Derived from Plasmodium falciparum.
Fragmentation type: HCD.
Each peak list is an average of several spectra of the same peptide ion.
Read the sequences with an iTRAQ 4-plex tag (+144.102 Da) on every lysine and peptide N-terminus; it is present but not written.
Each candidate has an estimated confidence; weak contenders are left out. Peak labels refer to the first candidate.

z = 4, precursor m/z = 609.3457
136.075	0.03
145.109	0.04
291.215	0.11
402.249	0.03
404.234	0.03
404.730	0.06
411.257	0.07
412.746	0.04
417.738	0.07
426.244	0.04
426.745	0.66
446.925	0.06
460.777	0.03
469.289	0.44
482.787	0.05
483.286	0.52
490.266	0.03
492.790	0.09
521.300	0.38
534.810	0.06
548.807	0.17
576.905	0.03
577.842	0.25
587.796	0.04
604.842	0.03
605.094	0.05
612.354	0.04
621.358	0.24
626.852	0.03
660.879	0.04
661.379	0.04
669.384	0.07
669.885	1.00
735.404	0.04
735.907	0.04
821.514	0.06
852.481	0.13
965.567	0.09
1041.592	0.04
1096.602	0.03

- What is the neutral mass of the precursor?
  2433.354 Da, the result of (m/z minus 1.00728) times 4.

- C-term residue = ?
  That is lysine (K).

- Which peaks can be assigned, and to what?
  291.215: y1, 821.514: y5, 411.257: y5^2+, 492.790: y6^2+, 1041.592: y7, 521.300: y7^2+, 577.842: y8^2+, 621.358: y9^2+, 669.885: y10^2+, 446.925: y10^3+, 735.404: y11^2+, 852.481: b5, 426.745: b5^2+, 965.567: b6, 483.286: b6^2+, 1096.602: b7, 548.807: b7^2+, 402.249: y5-H2O^2+, 612.354: y9-H2O^2+, 660.879: y10-H2O^2+, 417.738: b5-H2O^2+, 604.842: precursor-H2O^4+, 605.094: precursor-NH3^4+, 136.075: imm Y, 145.109: cleaved tag, 661.379: y10-H2O^2+ 13C, 735.907: y11^2+ 13C

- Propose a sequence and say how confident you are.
  YKGTNLMPSIGYGSNKK, probability 0.99